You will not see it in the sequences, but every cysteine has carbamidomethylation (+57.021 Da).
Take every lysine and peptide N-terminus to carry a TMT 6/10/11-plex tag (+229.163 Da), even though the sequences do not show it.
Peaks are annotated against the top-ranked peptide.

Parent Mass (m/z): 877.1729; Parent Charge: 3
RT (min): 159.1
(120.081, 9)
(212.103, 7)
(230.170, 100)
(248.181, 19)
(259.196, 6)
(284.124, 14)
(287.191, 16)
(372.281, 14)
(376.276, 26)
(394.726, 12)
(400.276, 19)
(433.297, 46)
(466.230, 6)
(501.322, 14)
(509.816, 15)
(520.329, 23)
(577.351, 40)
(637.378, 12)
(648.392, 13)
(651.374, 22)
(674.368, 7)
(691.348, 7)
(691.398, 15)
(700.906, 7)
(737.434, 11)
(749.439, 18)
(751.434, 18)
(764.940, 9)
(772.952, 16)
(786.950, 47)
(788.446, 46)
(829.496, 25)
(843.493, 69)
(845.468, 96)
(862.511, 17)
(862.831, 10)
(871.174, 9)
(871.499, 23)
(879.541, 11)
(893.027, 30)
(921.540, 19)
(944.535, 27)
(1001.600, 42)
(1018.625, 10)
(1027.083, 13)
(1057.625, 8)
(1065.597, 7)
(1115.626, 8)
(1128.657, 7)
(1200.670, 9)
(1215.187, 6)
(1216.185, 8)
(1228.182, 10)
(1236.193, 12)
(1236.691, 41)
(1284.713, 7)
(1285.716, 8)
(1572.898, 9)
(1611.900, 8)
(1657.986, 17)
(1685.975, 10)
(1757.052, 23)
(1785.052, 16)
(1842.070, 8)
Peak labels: 376.276: y(1) +K, 433.297: y(2) +G, 520.329: y(3) +S, 577.351: y(4) +G, 691.398: y(5) +N, 788.446: y(6) +P, 394.726: y(6)(2+), 845.468: y(7) +G, 944.535: y(8) +V, 1057.625: y(9) +L, 1128.657: y(10) +A, 1611.900: y(15), 1115.626: y(20)(2+), 287.191: b(1) +G, 400.276: b(2) +L, 501.322: b(3) +T, 648.392: b(4) +F, 749.439: b(5) +T, 1018.625: b(7) +LR, 509.816: b(7)(2+), 651.374: b(10)(2+) +PGE, 700.906: b(11)(2+) +V, 751.434: b(12)(2+) +T, 1572.898: b(13) +A, 786.950: b(13)(2+), 1685.975: b(14) +L, 843.493: b(14)(2+), 1785.052: b(15) +V, 893.027: b(15)(2+), 1842.070: b(16) +G, 921.540: b(16)(2+), 1027.083: b(18)(2+) +PN, 674.368: y(5)-NH3, 1001.600: b(7)-NH3, 1284.713: b(10)-NH3, 259.196: a(1), 372.281: a(2), 1657.986: a(14), 1757.052: a(15), 871.174: precursor-H2O(3+), 871.499: precursor-NH3(3+), 212.103: int PN, 284.124: int PGE, 120.081: imm. F, 230.170: tag ion, 1285.716: b(10)-NH3 M+1
Proposed peptides:
- GLTFTLRPGEVTALVGPNGSGK, confident, 99%
Elemental formula: C112[13C]8H199N29[15N]2O34
Matched intensity: 81%
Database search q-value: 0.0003
Stretches of unproven order: L6-R7, P8-E10

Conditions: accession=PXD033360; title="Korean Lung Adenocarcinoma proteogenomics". Derived from Homo sapiens. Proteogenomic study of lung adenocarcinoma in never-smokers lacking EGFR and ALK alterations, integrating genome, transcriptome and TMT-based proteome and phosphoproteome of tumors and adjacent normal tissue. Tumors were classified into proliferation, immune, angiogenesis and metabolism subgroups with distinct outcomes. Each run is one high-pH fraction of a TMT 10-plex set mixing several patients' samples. Sample conditions: material: lung tissue; clinical group: never-smoker lung adenocarcinoma without EGFR or ALK alteration; extract: tryptic peptides, high-pH reversed-phase fraction, global proteome; fraction: 23. Proteins were digested with trypsin. The instrument was Q Exactive, and the fragmentation method was HCD.